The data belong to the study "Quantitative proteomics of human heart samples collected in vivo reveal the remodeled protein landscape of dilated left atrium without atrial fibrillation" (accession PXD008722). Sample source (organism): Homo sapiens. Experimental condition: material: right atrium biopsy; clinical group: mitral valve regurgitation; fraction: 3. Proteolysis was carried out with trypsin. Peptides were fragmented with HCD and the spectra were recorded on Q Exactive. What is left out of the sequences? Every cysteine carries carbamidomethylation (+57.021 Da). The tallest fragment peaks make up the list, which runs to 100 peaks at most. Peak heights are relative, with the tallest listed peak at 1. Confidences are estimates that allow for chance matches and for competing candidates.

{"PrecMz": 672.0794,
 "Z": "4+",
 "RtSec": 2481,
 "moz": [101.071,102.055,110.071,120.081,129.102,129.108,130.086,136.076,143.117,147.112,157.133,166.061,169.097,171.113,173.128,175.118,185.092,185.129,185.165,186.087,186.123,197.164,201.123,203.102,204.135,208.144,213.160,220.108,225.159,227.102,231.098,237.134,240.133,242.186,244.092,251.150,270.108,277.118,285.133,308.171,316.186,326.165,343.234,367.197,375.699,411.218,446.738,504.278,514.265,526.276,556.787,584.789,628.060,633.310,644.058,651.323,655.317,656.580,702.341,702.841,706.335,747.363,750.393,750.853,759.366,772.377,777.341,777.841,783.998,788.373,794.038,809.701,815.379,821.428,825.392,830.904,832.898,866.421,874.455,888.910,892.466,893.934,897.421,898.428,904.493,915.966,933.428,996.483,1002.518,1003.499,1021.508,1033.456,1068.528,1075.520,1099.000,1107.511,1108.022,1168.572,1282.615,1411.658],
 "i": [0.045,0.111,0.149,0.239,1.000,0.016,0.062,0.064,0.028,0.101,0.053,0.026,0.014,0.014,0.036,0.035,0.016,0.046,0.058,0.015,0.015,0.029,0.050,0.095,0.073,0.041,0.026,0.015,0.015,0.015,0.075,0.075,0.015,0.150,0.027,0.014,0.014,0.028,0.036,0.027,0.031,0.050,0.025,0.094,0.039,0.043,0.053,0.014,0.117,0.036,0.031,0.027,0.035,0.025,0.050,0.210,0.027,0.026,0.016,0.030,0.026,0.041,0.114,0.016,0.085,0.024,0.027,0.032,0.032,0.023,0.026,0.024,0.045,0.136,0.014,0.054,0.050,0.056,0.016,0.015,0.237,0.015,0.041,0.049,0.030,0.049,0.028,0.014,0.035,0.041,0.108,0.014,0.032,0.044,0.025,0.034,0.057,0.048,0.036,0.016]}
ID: LKTEGNEQM[+15.9949]KVENFEAAVHFYGK, 99%
Formula: C119H181N31O38S
Monoisotopic mass: 2684.2905 Da
Matched intensity: 75%
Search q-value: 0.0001
Stretches of unproven order: L1-K2, G5-E7, Q8-V11
Matched peaks: 147.112 y1, 204.135 y2, 367.197 y3, 514.265 y4, 651.323 y5, 326.165 y5^2, 750.393 y6, 375.699 y6^2, 821.428 y7, 411.218 y7^2, 892.466 y8, 446.738 y8^2, 1021.508 y9, 1168.572 y10, 584.789 y10^2, 1282.615 y11, 1411.658 y12, 706.335 y12^2, 1107.511 y19^2, 815.379 y21^3, 242.186 b2, 343.234 b3, 772.377 b7, 702.341 b12^2, 759.366 b13^2, 832.898 b14^2, 897.421 b15^2, 129.102 y1-H2O, 130.086 y1-NH3, 186.123 y2-H2O, 1003.499 y9-H2O, 1075.520 y19-CH4SO^2, 1099.000 y19-NH3^2, 225.159 b2-NH3, 750.853 b13-NH3^2, 888.910 b15-NH3^2, 143.117 int AV-CO, 171.113 int AV, 203.102 int TE-CO, 231.098 int TE, 237.134 int VH, 244.092 int NE, 277.118 int FE, 285.133 int HF, 308.171 int AVH, 101.071 imm. Q, 102.055 imm. E, 110.071 imm. H, 120.081 imm. F, 136.076 imm. Y, 1108.022 y19^2 isotope